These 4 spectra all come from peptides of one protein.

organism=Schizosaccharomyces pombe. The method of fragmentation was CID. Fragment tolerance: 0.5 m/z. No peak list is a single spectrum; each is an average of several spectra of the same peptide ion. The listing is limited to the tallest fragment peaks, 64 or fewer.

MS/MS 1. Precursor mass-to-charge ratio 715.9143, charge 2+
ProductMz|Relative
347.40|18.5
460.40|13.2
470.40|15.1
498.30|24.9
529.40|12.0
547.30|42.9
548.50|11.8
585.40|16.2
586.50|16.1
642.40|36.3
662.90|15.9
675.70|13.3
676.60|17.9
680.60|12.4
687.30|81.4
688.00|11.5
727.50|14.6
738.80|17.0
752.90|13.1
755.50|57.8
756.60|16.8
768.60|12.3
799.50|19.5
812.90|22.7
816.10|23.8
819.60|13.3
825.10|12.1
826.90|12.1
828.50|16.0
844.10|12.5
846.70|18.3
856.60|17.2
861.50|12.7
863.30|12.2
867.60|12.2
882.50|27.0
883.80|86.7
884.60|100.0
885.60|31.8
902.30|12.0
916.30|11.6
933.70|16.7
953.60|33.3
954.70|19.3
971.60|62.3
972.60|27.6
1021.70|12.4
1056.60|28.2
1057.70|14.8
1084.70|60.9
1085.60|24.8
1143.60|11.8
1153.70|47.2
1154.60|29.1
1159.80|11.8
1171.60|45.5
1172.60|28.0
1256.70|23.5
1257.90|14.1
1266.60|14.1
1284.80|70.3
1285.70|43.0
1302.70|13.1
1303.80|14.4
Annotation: 347.40 = y(3)+ | 460.40 = y(4)+ | 470.40 = a(4)+ | 498.30 = b(4)+ | 529.40 = y(5)-H2O+ | 547.30 = y(5)+ | 585.40 = b(5)+ | 642.40 = b(6)+ | 727.50 = a(7)+ | 755.50 = b(7)+ | 756.60 = b(7)+ iso1 | 828.50 = y(8)-H2O+ | 867.60 = b(8)-NH3+ | 884.60 = b(8)+ | 885.60 = b(8)+ iso1 | 933.70 = y(9)+ | 953.60 = b(9)-H2O+ | 954.70 = b(9)-H2O+ iso1 | 971.60 = b(9)+ | 972.60 = b(9)+ iso1 | 1084.70 = b(10)+ | 1085.60 = b(10)+ iso1 | 1153.70 = b(11)-H2O+ | 1154.60 = b(11)-H2O+ iso1 | 1159.80 = y(11)+ | 1171.60 = b(11)+ | 1172.60 = b(11)+ iso1 | 1284.80 = b(12)+ | 1285.70 = b(12)+ iso1
Candidate: RDLLSGLESLSLK
Confidence: 0.99

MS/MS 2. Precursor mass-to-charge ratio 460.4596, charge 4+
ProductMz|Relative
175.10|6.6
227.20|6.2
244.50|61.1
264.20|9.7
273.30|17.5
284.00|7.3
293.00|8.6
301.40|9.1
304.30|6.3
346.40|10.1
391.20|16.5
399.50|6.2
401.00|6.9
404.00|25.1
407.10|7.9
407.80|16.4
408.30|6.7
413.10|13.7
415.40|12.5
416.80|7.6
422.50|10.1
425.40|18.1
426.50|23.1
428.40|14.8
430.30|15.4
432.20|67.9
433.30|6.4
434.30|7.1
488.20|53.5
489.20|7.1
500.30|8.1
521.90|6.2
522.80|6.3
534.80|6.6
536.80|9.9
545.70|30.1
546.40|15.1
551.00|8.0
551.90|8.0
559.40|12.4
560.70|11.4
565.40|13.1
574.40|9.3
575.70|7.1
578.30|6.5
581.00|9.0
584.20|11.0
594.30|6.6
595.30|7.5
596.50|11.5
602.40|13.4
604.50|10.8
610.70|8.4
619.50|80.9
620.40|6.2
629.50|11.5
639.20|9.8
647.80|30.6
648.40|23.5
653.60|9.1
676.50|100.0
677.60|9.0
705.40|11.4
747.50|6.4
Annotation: 175.10 = y(1)+ | 273.30 = y(5)++ | 304.30 = y(2)+ | 391.20 = y(3)+ | 430.30 = b(5)-NH3+ | 488.20 = y(4)+ | 489.20 = y(4)+ iso1 | 536.80 = y(16)+++ or b(12)-H2O++ | 545.70 = b(12)++ | 584.20 = b(6)+ | 602.40 = y(6)+ | 619.50 = b(13)++ | 647.80 = b(14)++ | 676.50 = b(15)++ | 747.50 = y(15)++
Candidate: SGSNTHSHAGPGFGGPSER
Confidence: 0.99

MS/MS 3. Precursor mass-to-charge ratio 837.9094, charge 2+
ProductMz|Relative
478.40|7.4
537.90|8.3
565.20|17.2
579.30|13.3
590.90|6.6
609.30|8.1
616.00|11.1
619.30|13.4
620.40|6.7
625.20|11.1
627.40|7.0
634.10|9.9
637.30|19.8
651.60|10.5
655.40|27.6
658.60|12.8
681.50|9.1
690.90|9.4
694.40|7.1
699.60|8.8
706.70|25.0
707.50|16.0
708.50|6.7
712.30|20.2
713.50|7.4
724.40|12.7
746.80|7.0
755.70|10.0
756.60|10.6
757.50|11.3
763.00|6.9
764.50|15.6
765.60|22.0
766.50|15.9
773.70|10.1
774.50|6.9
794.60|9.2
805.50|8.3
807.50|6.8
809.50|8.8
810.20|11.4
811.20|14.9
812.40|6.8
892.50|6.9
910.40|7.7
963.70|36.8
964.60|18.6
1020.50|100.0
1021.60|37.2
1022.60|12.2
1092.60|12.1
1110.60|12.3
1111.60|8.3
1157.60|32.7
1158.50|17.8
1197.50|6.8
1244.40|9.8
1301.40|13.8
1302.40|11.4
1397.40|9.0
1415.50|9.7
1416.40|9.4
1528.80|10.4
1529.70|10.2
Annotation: 478.40 = y(4)+ | 565.20 = y(5)+ | 579.30 = y(11)++ | 627.40 = a(7)+ | 637.30 = b(7)-H2O+ | 651.60 = y(13)++ | 655.40 = b(7)+ | 694.40 = b(8)-H2O+ | 712.30 = b(8)+ | 765.60 = y(7)+ | 794.60 = y(16)++ | 809.50 = b(9)+ | 892.50 = b(10)-H2O+ | 910.40 = b(10)+ | 963.70 = y(9)+ | 964.60 = y(9)+ iso1 | 1020.50 = y(10)+ | 1021.60 = y(10)+ iso1 | 1092.60 = b(12)-H2O+ | 1110.60 = b(12)+ | 1111.60 = b(12)+ iso1 | 1157.60 = y(11)+ | 1158.50 = y(11)+ iso1 | 1197.50 = b(13)+ | 1244.40 = y(12)+ | 1415.50 = b(15)+ | 1416.40 = b(15)+ iso1 | 1528.80 = b(16)+ | 1529.70 = b(16)+ iso1
Candidate: SGTQGSHGPTSLSSMLK
Confidence: 0.99

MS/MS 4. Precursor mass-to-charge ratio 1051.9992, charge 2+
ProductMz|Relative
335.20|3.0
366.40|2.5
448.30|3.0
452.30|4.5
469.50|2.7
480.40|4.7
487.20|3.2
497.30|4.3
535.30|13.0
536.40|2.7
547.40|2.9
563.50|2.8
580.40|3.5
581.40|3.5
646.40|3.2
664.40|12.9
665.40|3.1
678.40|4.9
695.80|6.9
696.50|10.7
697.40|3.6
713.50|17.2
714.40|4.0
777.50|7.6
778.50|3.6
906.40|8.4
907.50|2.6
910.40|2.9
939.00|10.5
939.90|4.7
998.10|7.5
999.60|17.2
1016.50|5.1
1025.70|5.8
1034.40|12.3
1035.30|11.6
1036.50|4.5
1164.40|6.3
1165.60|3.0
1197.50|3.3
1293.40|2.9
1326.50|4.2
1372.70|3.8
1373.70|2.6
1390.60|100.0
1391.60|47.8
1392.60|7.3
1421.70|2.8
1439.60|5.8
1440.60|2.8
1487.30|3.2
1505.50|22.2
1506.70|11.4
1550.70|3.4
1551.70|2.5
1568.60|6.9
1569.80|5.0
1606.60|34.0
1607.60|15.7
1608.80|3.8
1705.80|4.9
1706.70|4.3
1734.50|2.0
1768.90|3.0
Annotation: 335.20 = y(2)+ | 448.30 = y(3)+ | 497.30 = b(5)+ | 535.30 = y(4)+ | 536.40 = y(4)+ iso1 | 580.40 = b(6)-H2O+ | 664.40 = y(5)+ | 665.40 = y(5)+ iso1 | 695.80 = y(11)++ | 713.50 = b(7)+ | 714.40 = b(7)+ iso1 | 777.50 = y(6)+ | 778.50 = y(6)+ iso1 | 906.40 = y(7)+ | 907.50 = y(7)+ iso1 | 910.40 = y(15)++ | 939.00 = y(16)++ | 1164.40 = y(9)+ | 1165.60 = y(9)+ iso1 | 1197.50 = b(11)+ | 1293.40 = y(10)+ | 1326.50 = b(12)+ | 1390.60 = y(11)+ | 1391.60 = y(11)+ iso1 | 1421.70 = b(13)-H2O+ | 1439.60 = b(13)+ | 1440.60 = b(13)+ iso1 | 1505.50 = y(12)+ | 1506.70 = y(12)+ iso1 | 1550.70 = b(14)-H2O+ | 1568.60 = b(14)+ | 1606.60 = y(13)+ | 1607.60 = y(13)+ iso1 | 1705.80 = y(14)+ | 1706.70 = y(14)+ iso1 | 1768.90 = b(16)+
Candidate: LLGNVTDPEEEEIESLC(cam)R
Confidence: 0.99

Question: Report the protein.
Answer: Eukaryotic translation initiation factor 4 gamma (tif471, Q10475).

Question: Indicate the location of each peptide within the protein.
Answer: RDLLSGLESLSLK (772-784), SGSNTHSHAGPGFGGPSER (880-898), LLGNVTDPEEEEIESLCR (1175-1192), SGTQGSHGPTSLSSMLK (1328-1344).

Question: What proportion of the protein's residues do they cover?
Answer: Coverage 5% (67/1403 residues).